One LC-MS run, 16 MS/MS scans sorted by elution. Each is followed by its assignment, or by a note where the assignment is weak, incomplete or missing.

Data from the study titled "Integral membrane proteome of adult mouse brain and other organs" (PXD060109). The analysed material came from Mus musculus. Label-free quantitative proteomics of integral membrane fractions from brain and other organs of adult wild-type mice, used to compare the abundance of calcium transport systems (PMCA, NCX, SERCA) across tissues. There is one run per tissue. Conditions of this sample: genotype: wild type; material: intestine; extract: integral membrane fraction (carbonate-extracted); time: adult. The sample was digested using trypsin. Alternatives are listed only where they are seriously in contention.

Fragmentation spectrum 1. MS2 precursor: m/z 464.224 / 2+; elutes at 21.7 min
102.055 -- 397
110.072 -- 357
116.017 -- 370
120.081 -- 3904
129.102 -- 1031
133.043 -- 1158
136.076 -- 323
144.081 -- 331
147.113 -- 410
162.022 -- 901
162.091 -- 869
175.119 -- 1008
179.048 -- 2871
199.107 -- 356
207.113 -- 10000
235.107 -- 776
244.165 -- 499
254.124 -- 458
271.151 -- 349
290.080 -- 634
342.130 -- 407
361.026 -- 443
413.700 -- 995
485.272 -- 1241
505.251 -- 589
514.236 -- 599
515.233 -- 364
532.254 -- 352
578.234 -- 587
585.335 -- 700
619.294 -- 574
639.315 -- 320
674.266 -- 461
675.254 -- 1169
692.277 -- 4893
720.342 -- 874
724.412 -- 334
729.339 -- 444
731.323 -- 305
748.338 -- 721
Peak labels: 147.11 y1+ +K, 244.17 y2+ +P, 485.27 y5+ +PGS, 729.34 y7+ +ED, 413.70 y8++ +P, 199.11 b2+ +TP, 129.10 y1-H2O+, 102.06 immonium E
Plausible peptides:
  TPEDPGSPK: 0.90
Bond coverage: 5 of 8 | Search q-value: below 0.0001 | Species: Mus musculus | Stretches of unproven order: E3-D4, P5-S7

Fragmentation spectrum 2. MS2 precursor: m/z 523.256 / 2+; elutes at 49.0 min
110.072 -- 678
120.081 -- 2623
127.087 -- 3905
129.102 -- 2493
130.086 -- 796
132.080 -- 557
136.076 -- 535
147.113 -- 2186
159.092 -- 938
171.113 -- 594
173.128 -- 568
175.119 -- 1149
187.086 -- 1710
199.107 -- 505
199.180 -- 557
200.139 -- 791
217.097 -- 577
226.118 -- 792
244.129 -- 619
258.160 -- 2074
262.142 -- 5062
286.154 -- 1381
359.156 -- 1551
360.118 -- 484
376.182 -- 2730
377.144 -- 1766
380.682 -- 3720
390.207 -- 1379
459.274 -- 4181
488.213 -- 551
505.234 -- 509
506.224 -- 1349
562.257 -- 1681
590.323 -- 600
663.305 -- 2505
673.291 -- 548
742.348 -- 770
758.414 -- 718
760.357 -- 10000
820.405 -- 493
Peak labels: 175.12 y1+ +R, 390.21 y3+ +QS, 505.23 y4+ +D, 562.26 y5+ +G, 663.31 y6+ +T, 760.36 y7+ +P, 380.68 y7++, 286.15 b2+ +VW, 488.21 y4-NH3+, 742.35 y7-H2O+, 258.16 a2+, 171.11 internal-PT-CO, 199.11 internal-PT, 159.09 immonium W
Plausible peptides:
  VWPTGDQSR: 0.99
Bond coverage: 6 of 8 | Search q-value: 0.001 | Species: Mus musculus | Stretches of unproven order: V1-W2, Q7-S8

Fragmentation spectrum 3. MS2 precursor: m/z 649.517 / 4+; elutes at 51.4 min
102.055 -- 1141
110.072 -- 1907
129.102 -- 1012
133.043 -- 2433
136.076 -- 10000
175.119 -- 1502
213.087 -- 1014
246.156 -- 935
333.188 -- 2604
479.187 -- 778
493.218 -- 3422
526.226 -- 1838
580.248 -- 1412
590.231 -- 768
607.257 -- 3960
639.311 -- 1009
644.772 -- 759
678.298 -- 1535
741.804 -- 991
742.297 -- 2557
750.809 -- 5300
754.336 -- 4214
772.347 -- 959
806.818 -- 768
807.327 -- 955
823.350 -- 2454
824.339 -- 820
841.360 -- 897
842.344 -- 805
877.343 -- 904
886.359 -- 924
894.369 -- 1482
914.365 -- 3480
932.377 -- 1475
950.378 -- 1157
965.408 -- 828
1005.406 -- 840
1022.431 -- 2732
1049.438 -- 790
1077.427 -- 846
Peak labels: 175.12 y1+ +R, 246.16 y2+ +A, 333.19 y3+ +S, 493.22 y4+ +C(cam), 607.26 y5+ +N, 678.30 y6+ +A, 894.37 y8+ +SE, 965.41 y9+ +A, 1022.43 y10+ +G, 580.25 y11++ +H, 644.77 y12++ +E, 750.81 y14++ +PD, 772.35 b6+, 932.38 b7+ +C(cam), 590.23 y5-NH3+, 877.34 y8-NH3+, 1005.41 y10-NH3+, 741.80 y14-H2O++, 742.30 y14-NH3++, 526.23 b4-H2O+, 639.31 b5-H2O+, 754.34 b6-H2O+, 914.37 b7-H2O+, 1077.43 b8-H2O+, 806.82 b13-H2O++, 842.34 b14-H2O++, 950.38 b16-H2O++, 102.06 a1+, 213.09 internal-PD, 479.19 internal-PDEH, 110.07 immonium H, 133.04 immonium C(cam), 136.08 immonium Y, 807.33 b13-H2O++ isotope
Plausible peptides:
  EEERIDC(cam)YPDEHGASEANC(cam)SAR: 0.99
Bond coverage: 14 of 21 | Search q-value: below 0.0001 | Species: Mus musculus | Stretches of unproven order: E1-D6, P9-D10, S15-E16

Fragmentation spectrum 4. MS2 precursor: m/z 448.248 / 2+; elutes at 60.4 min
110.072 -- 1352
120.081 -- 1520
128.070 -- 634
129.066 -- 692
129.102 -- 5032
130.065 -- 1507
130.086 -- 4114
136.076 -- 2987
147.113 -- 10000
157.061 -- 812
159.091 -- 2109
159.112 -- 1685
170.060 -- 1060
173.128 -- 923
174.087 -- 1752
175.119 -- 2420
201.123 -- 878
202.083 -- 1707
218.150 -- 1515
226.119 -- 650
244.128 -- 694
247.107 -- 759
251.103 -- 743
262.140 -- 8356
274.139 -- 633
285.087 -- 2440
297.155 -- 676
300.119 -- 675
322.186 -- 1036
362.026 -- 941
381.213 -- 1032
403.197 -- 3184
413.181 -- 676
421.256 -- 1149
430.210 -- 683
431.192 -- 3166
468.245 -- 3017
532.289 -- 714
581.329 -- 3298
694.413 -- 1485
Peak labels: 147.11 y1+ +K, 218.15 y2+ +A, 381.21 y3+ +Y, 468.25 y4+ +S, 581.33 y5+ +I, 694.41 y6+ +L, 202.08 b2+ +NS, 129.10 y1-H2O+, 130.09 y1-NH3+, 201.12 y2-NH3+, 297.16 b3-H2O+, 174.09 a2+, 251.10 internal-SY, 136.08 immonium Y
Plausible peptides:
  NSLISYAK: 0.99
Bond coverage: 6 of 7 | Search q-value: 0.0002 | Species: Mus musculus | Stretches of unproven order: N1-S2

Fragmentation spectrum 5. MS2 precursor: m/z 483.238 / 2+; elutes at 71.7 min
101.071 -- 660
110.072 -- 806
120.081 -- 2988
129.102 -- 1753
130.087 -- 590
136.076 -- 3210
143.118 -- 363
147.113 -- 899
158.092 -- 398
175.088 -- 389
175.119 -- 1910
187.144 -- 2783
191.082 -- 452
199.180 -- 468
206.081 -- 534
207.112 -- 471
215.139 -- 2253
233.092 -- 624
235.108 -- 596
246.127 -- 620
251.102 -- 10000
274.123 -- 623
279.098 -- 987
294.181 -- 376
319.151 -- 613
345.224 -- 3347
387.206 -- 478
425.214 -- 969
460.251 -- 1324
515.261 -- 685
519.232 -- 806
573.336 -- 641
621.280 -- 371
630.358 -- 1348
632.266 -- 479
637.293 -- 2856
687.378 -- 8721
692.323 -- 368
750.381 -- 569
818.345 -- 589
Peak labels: 175.12 y1+ +R, 345.22 y3+ +GL, 460.25 y4+ +D, 573.34 y5+ +I, 630.36 y6+ +G, 687.38 y7+ +G, 279.10 b2+ +DY, 158.09 y1-NH3+, 251.10 a2+, 136.08 immonium Y
Plausible peptides:
  DYGGIDGLR: 0.99
Bond coverage: 6 of 8 | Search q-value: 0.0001 | Species: Mus musculus | Stretches of unproven order: D1-Y2, G7-L8

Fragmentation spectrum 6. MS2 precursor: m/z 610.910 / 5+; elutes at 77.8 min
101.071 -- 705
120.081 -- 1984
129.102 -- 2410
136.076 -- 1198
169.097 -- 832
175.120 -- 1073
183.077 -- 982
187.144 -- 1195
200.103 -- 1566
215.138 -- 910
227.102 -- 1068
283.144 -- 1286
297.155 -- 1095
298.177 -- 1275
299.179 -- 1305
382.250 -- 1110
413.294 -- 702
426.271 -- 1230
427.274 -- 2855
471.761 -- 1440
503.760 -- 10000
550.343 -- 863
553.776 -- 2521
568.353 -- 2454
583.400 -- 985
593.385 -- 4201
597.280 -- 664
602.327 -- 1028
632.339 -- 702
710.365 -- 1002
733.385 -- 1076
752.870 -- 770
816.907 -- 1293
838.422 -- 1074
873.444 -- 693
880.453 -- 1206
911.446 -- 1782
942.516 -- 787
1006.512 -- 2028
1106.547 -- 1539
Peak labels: 175.12 y1+ +R, 632.34 y5+, 733.39 y6+ +T, 880.45 y7+ +F, 1106.55 y9+ +PE, 553.78 y9++, 200.10 b2+ +AQ, 816.91 b14++, 183.08 b2-NH3+, 426.27 internal-LAQL, 101.07 immonium Q, 120.08 immonium F
Plausible peptides:
  AQIQHTNQQC(cam)GRPLAQLPEFTEAEKR: 0.90
Bond coverage: 7 of 25 | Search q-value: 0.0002 | Species: Mus musculus | Stretches of unproven order: A1-Q2, I3-L14, A15-L17, P18-E19, E22-K25

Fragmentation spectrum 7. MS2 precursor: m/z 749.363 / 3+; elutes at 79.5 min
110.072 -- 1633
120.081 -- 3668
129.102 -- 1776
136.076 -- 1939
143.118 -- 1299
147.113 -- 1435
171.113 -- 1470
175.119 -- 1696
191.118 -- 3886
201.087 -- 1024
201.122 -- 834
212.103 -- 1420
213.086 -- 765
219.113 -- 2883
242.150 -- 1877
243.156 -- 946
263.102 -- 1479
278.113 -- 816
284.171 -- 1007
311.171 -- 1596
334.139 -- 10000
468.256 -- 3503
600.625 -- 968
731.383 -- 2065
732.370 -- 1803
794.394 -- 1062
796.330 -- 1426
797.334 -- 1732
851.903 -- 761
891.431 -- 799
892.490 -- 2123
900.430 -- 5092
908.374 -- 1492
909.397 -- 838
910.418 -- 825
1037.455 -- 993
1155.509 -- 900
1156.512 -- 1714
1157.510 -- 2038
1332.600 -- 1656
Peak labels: 147.11 y1+ +K, 284.17 y2+ +H, 468.26 y4+ +PS, 892.49 y8+, 794.39 y14++, 851.90 y15++ +D, 900.43 y16++ +P, 219.11 b2+ +AF, 334.14 b3+ +D, 129.10 y1-H2O+, 891.43 y16-H2O++, 191.12 a2+, 201.09 internal-EA, 213.09 internal-PD, 263.10 internal-FD, 110.07 immonium H, 120.08 immonium F
Plausible peptides:
  AFDLPDTEAQEHPEVVPSHK: 0.90
Bond coverage: 9 of 19 | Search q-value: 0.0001 | Species: Mus musculus | Stretches of unproven order: A1-F2, T7-H12, P13-V16, P17-S18

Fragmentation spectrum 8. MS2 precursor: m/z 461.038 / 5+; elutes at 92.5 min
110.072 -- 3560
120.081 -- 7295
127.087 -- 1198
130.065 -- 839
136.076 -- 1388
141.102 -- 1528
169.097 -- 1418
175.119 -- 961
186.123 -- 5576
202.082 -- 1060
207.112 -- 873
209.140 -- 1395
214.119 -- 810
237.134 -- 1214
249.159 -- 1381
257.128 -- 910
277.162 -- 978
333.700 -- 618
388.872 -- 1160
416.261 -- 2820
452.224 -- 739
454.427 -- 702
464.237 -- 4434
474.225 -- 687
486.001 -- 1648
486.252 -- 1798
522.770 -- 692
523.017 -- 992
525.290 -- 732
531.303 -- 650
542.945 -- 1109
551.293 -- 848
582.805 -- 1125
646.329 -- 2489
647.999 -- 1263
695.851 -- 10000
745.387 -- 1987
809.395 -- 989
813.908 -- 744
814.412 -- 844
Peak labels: 175.12 y1+ +R, 416.26 y4+ +GAI, 277.16 y5++ +H, 525.29 y9++, 582.81 y10++ +D, 388.87 y10+++, 695.85 y12++ +PE, 464.24 y12+++, 745.39 y13++ +V, 813.91 y14++ +H, 542.95 y14+++, 214.12 b2+ +NV, 186.12 a2+, 202.08 internal-SN, 209.14 internal-HV-CO, 237.13 internal-HV, 452.22 internal-SNLH, 110.07 immonium H, 120.08 immonium F, 814.41 y14++ isotope
Plausible peptides:
  NVFSNLHVPEDRPGWHGAIR: 0.90
Bond coverage: 9 of 19 | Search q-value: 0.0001 | Species: Mus musculus | Stretches of unproven order: N1-V2, F3-L6, P9-E10, R12-W15, G17-I19

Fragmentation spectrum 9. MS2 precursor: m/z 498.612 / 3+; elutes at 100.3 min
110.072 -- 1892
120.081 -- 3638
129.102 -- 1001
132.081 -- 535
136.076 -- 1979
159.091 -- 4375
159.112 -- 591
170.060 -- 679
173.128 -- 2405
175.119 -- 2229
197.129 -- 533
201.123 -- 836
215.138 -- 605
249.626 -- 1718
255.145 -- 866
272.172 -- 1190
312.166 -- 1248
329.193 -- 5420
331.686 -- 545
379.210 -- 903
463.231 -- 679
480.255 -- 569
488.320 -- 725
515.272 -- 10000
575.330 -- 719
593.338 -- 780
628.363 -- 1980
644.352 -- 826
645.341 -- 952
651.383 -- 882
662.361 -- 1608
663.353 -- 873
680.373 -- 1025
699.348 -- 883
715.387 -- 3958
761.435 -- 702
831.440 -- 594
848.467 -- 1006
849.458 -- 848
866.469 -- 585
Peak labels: 175.12 y1+ +R, 272.17 y2+ +P, 329.19 y3+ +G, 515.27 y4+ +W, 628.36 y5+ +L, 715.39 y6+ +S, 379.21 b3+ +QLH, 480.26 b4+ +T, 593.34 b5+ +L, 680.37 b6+ +S, 866.47 b8+ +VS, 255.15 y2-NH3+, 312.17 y3-NH3+, 249.63 y4-NH3++, 463.23 b4-NH3+, 575.33 b5-H2O+, 662.36 b6-H2O+, 663.35 b6-NH3+, 331.69 b6-H2O++, 761.44 b7-H2O+, 848.47 b8-H2O+, 849.46 b8-NH3+, 173.13 internal-LS-CO, 197.13 internal-TL-H2O, 201.12 internal-LS, 215.14 internal-TL, 110.07 immonium H, 159.09 immonium W
Plausible peptides:
  QLHTLSVSLWGPR: 0.99
Bond coverage: 10 of 12 | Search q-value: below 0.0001 | Species: Mus musculus | Stretches of unproven order: Q1-H3

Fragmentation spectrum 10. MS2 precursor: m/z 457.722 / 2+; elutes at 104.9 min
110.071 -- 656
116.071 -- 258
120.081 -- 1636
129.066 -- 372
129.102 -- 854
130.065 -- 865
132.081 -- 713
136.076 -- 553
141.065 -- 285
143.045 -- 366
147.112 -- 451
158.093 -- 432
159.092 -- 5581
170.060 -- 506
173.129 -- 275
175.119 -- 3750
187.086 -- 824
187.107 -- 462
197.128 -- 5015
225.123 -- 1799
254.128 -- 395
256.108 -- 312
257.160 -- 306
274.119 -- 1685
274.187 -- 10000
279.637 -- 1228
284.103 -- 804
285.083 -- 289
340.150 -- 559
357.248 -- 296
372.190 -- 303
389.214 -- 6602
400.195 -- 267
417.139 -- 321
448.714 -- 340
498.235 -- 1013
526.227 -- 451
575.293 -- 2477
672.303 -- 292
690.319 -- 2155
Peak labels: 175.12 y1+ +R, 274.19 y2+ +V, 389.21 y3+ +D, 575.29 y4+ +W, 690.32 y5+ +D, 225.12 b2+ +(pyro)-QL, 340.15 b3+ +D, 526.23 b4+ +W, 158.09 y1-NH3+, 257.16 y2-NH3+, 372.19 y3-NH3+, 279.64 y4-NH3++, 672.30 y5-H2O+, 197.13 a2+, 498.24 a4+, 448.71 prec-H2O++, 417.14 internal-DWD, 159.09 immonium W
Plausible peptides:
  (pyro)-QLDWDVR: 0.99
Bond coverage: 5 of 6 | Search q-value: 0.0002 | Species: Mus musculus | Stretches of unproven order: Q1-L2

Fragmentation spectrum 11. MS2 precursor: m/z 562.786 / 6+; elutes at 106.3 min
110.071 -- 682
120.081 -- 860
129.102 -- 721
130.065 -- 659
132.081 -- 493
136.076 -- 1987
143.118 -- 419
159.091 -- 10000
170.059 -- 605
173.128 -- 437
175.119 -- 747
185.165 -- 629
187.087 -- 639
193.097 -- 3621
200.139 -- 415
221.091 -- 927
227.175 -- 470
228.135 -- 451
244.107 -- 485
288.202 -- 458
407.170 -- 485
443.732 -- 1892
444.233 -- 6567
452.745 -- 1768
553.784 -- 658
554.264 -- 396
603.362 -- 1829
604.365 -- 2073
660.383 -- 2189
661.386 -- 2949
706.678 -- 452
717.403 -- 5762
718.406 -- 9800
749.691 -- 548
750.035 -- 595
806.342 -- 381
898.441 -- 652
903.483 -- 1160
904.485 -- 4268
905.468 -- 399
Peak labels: 175.12 y1+ +R, 554.26 y4+ +YES, 806.34 y6+ +HD, 706.68 y18+++, 749.69 y19+++ +E, 185.17 a2+, 110.07 immonium H, 136.08 immonium Y
Plausible peptides:
  VLQELGLGDTVEGLNAHHIHGYIVHDYESR: 0.60
Likely also present: GYWGGPAFLR (2+), giving 221.09 b2+, 288.20 y2+, 407.17 b3+, 603.36 y5+, 660.38 y6+, 717.40 y7+, 903.48 y8+

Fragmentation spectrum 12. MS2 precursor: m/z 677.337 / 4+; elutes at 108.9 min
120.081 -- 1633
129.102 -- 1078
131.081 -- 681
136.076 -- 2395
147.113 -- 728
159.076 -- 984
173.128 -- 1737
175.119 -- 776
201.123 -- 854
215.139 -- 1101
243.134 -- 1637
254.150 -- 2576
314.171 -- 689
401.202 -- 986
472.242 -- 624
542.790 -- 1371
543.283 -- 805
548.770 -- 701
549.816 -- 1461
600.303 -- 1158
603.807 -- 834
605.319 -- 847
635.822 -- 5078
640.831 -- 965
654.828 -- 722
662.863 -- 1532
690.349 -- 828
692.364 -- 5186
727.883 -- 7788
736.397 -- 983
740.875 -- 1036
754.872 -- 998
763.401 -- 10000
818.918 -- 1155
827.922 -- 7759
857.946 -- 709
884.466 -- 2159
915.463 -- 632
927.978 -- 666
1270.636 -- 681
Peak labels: 175.12 y1+ +R, 549.82 y9++, 662.86 y11++ +PE, 736.40 y12++ +F, 857.95 y14++ +NE, 727.88 y12-NH3++, 120.08 immonium F, 136.08 immonium Y
Plausible peptides:
  QETEVELYNEFPEPIKLDKNDR: 0.60

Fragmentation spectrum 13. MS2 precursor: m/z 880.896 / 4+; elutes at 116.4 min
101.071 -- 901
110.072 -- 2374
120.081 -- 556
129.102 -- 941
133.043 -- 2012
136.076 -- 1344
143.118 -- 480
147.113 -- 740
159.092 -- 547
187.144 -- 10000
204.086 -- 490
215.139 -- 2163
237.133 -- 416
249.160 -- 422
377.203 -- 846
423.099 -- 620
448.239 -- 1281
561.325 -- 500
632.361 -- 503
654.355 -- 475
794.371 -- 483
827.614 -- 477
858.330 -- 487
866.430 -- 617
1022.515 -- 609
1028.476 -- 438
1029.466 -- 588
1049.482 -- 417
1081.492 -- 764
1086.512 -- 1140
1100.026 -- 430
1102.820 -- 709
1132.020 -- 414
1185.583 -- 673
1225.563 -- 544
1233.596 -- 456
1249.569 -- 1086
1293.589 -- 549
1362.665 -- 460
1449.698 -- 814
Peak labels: 147.11 y1+ +K, 377.20 y3+ +TE, 448.24 y4+ +A, 561.33 y5+ +I, 632.36 y6+ +A, 866.43 y8+ +SM(ox), 1086.51 y10+ +GY, 1249.57 y11+ +Y, 1362.67 y12+ +L, 1449.70 y13+ +S, 1132.02 y20++, 1293.59 y22++ +HW, 1049.48 y27+++, 1102.82 y28+++ +C(cam), 215.14 b2+ +TL, 129.10 y1-H2O+, 1022.52 y10-CH4SO+, 1185.58 y11-CH4SO+, 1100.03 y20-CH4SO++, 187.14 a2+, 237.13 internal-VH, 423.10 internal-C(cam)M(ox)D, 101.07 immonium Q, 110.07 immonium H, 133.04 immonium C(cam), 136.08 immonium Y, 159.09 immonium W
Plausible peptides:
  TLC(cam)M(ox)DAVQHWGNQYDVHSLYGYSM(ox)AIATEK: 0.90
Bond coverage: 14 of 29 | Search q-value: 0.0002 | Species: Mus musculus | Stretches of unproven order: T1-L2, M4-Q8, H9-W10, G11-H17, G21-Y22, S23-M24, T28-E29

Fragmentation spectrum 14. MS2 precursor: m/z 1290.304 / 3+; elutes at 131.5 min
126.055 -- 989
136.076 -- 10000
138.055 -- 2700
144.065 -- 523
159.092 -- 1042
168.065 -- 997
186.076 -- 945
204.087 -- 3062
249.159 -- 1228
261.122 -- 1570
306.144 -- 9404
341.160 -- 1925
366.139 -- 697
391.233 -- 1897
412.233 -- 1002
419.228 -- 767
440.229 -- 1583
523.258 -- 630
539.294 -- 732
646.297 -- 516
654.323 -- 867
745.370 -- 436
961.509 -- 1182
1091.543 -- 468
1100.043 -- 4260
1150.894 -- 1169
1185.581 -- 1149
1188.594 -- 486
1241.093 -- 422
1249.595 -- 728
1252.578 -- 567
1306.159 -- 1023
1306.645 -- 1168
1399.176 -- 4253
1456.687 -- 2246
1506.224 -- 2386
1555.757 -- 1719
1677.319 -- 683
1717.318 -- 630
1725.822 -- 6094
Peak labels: 523.26 y4+, 961.51 y8+, 1100.04 y19++, 1185.58 y21++ +GN, 1249.60 y22++ +Q, 1306.16 y23++ +I, 1399.18 y25++ +GE, 1456.69 y26++ +D, 1506.22 y27++ +V, 1555.76 y28++ +V, 1677.32 y30++ +GW, 1725.82 y31++ +P, 1188.59 y32+++ +I, 306.14 b3+ +AAY, 419.23 b4+ +I, 1091.54 y19-NH3++, 1241.09 y22-NH3++, 1717.32 y31-NH3++, 391.23 a4+, 341.16 internal-PGW, 440.23 internal-PGWV, 539.29 internal-PGWVV, 654.32 internal-PGWVVD, 136.08 immonium Y, 159.09 immonium W
Plausible peptides:
  AAYIPGWVVDGEIQGNPPRPEMTEATQPVLENFSR: 0.90
Bond coverage: 13 of 34 | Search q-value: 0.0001 | Species: Mus musculus | Stretches of unproven order: A1-Y3, G6-W7, G11-E12, G15-N16, P17-Q27, P28-E31, N32-R35

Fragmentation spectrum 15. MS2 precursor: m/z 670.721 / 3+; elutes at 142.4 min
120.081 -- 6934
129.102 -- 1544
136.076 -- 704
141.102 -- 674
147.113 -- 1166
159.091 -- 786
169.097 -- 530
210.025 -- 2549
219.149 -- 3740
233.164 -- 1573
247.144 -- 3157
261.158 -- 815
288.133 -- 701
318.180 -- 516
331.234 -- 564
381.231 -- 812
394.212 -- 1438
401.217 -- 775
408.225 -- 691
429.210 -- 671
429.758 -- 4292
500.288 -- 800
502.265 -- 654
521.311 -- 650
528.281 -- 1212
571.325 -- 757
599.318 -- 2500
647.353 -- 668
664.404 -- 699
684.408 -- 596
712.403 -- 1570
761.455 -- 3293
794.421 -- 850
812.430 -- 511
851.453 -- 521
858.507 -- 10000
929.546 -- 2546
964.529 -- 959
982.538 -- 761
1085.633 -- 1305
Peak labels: 147.11 y1+ +K, 331.23 y3+ +AI, 664.40 y6+ +SFV, 761.46 y7+ +P, 381.23 y7++, 858.51 y8+ +P, 429.76 y8++, 929.55 y9+ +A, 1085.63 y11+ +GV, 247.14 b2+ +VF, 394.21 b3+ +F, 812.43 b7+, 982.54 b9+ +LG, 129.10 y1-H2O+, 647.35 b6-H2O+, 794.42 b7-H2O+, 964.53 b9-H2O+, 219.15 a2+, 141.10 internal-AP-CO, 169.10 internal-AP, 233.16 internal-FI-CO, 261.16 internal-FI, 318.18 internal-FIG, 408.23 internal-FFI, 429.21 internal-PPSF, 502.27 internal-PSFVA, 528.28 internal-PPSFV, 599.32 internal-PPSFVA, 120.08 immonium F
Plausible peptides:
  VFFIGTFLGVAPPSFVAIK: 0.99
Bond coverage: 11 of 18 | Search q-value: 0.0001 | Species: Mus musculus | Stretches of unproven order: V1-F2, I4-F7, S14-V16, A17-I18

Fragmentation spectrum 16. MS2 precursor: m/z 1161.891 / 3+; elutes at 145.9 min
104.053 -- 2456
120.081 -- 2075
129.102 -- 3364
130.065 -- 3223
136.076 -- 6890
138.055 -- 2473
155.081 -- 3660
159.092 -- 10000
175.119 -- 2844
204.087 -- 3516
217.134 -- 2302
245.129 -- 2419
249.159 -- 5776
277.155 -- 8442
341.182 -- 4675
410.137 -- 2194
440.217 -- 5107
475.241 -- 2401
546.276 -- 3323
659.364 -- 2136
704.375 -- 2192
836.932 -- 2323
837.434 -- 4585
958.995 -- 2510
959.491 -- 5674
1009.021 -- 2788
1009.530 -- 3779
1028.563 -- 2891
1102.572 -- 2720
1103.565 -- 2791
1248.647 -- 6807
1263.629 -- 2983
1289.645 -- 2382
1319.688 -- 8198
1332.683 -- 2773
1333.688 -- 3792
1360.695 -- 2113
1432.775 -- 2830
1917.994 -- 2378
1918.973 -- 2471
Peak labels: 175.12 y1+ +R, 475.24 y3+ +YH, 546.28 y4+ +A, 659.36 y5+ +L, 1028.56 y9+, 1248.65 y11+ +GY, 1319.69 y12+ +A, 1432.78 y13+ +I, 277.16 b2+ +LY, 440.22 b3+ +Y, 249.16 a2+, 104.05 immonium M, 120.08 immonium F, 136.08 immonium Y
Plausible peptides:
  LYYLNGIEFAASC(cam)MEMSAIAGYNAALLAYHR: 0.90
Bond coverage: 10 of 30 | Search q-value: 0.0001 | Species: Mus musculus | Stretches of unproven order: L1-Y2, L4-A18, G21-Y22, N23-L26, Y29-H30